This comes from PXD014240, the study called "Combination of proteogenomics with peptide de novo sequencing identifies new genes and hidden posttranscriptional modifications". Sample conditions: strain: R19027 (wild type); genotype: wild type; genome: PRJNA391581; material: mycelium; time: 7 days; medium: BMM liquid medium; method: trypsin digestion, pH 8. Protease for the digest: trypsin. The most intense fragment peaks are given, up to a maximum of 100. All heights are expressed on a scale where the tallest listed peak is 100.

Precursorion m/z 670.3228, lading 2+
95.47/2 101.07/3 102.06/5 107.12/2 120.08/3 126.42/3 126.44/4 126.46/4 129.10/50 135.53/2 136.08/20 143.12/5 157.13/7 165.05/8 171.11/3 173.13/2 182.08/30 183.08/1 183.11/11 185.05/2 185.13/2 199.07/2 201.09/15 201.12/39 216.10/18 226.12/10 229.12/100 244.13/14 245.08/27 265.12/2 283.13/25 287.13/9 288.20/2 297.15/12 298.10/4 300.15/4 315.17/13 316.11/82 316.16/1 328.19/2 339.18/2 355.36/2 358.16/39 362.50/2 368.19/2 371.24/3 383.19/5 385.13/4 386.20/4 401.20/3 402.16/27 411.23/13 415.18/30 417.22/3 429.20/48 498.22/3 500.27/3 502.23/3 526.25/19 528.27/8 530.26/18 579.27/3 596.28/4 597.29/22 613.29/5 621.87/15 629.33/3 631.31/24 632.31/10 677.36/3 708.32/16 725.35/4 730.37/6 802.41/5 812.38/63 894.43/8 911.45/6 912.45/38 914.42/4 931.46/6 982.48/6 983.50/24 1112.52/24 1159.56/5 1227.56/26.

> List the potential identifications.
IDEAVSQADKTY (prob. 99%)

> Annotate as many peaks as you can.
[(182.08, "y1"), (283.13, "y2"), (411.23, "y3"), (526.25, "y4"), (597.29, "y5"), (725.35, "y6"), (812.38, "y7"), (911.45, "y8"), (982.48, "y9"), (229.12, "b2"), (358.16, "b3"), (429.20, "b4"), (528.27, "b5"), (265.12, "y2-H2O"), (579.27, "y5-H2O"), (708.32, "y6-NH3"), (894.43, "y8-NH3"), (201.12, "a2"), (401.20, "a4"), (500.27, "a5"), (143.12, "AV-CO internal"), (171.11, "AV internal"), (201.09, "EA internal"), (216.10, "SQ internal"), (244.13, "DK internal"), (245.08, "DE internal"), (287.13, "SQA internal"), (297.15, "VSQ-H2O internal"), (298.10, "DEA-H2O internal"), (300.15, "EAV internal"), (315.17, "VSQ internal"), (316.11, "DEA internal"), (386.20, "AVSQ internal"), (402.16, "SQAD internal"), (415.18, "DEAV internal"), (101.07, "immonium Q"), (102.06, "immonium E"), (136.08, "immonium Y")]